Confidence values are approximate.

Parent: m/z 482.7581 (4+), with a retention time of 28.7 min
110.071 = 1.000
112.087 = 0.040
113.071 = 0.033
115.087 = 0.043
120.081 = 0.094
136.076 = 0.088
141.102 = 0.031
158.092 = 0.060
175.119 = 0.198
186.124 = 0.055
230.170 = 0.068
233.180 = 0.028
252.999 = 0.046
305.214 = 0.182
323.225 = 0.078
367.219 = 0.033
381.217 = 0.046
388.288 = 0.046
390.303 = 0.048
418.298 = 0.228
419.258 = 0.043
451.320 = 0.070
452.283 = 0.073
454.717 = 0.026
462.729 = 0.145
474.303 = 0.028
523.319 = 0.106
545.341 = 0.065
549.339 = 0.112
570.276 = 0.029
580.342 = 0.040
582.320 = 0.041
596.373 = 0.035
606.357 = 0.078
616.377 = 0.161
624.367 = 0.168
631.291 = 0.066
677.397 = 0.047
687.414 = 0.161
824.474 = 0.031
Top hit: (tmtpro)-LMQLVDHRGGGGGGGGR [fairly high]
Calculated monoisotopic mass: 1927.0131 Da; Mass error: -5.1 ppm; Cleavages seen: 6 of 16; Protein: Probable ATP-dependent RNA helicase DDX17 (DDX17, Q92841); Protein positions: 548-564; Organism: Homo sapiens; Measured neutral mass: 1927.003 Da; Residues the ladder does not order: L4-D6, H7-R8
Labelled peaks: 110.071 imm. H | 112.087 imm. R-NH3 | 158.092 y1-NH3 | 175.119 y1 | 305.214 intact tag | 390.303 a1 | 418.298 b1 | 462.729 y11++ | 549.339 b2 | 631.291 y9 | 677.397 b3

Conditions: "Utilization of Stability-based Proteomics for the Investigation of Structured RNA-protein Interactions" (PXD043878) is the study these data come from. The origin of the sample is Homo sapiens. Sample conditions: strain: LNCaP; material: nuclear lysate. Protease: trypsin. Instrument used: Orbitrap Exploris 480. Fragmentation used: HCD.